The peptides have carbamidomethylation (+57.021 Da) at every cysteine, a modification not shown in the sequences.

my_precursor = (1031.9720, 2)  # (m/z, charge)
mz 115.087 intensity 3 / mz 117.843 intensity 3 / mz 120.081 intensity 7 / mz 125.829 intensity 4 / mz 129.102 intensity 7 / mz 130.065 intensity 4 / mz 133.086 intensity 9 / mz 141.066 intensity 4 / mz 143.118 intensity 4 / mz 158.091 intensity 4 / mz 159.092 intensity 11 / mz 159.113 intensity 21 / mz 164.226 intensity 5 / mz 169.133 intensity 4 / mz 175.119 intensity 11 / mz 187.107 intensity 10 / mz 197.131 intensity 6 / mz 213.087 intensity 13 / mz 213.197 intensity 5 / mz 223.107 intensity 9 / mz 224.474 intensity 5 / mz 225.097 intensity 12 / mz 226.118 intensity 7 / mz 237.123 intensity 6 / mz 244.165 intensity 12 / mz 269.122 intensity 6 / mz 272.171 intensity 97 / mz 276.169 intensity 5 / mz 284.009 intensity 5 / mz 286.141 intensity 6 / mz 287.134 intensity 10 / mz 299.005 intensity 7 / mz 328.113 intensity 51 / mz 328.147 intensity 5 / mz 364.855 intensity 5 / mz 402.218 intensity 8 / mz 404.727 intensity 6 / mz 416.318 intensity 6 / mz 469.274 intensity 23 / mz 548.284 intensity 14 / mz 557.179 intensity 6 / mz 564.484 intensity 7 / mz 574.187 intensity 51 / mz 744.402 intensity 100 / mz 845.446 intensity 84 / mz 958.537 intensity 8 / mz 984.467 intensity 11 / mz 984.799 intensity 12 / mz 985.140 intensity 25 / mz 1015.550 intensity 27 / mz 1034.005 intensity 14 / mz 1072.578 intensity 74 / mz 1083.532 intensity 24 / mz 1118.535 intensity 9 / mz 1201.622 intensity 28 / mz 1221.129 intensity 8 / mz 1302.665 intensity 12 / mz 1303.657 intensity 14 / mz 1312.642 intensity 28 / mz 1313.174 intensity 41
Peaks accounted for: 175.119 [y1], 272.171 [y2], 548.284 [y4], 744.402 [y6], 845.446 [y7], 958.537 [y8], 1015.550 [y9], 1072.578 [y10], 1201.622 [y11], 1302.665 [y12], 158.091 [y1-NH3], 557.179 [b5-H2O], 120.081 [F immonium], 159.092 [W immonium], 1303.657 [y12 isotope]
Candidate: (carb)-GQGCEWTEGGITPVFEPR (confidence 0.90)
Modifications: carbamylation on the N-terminus; Calculated mass: 2061.9214 Da; Precursor error: +3.9 ppm; Explained intensity: 48%; Cleavages seen: 10 of 17; Protein: Sedoheptulokinase (SHPK, Q9UHJ6); Position in protein: 102-119; Taxon: Homo sapiens; Residues the ladder does not order: G1-W6, P13-V14, F15-E16

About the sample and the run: The sample was taken from Homo sapiens. Fragmentation by HCD.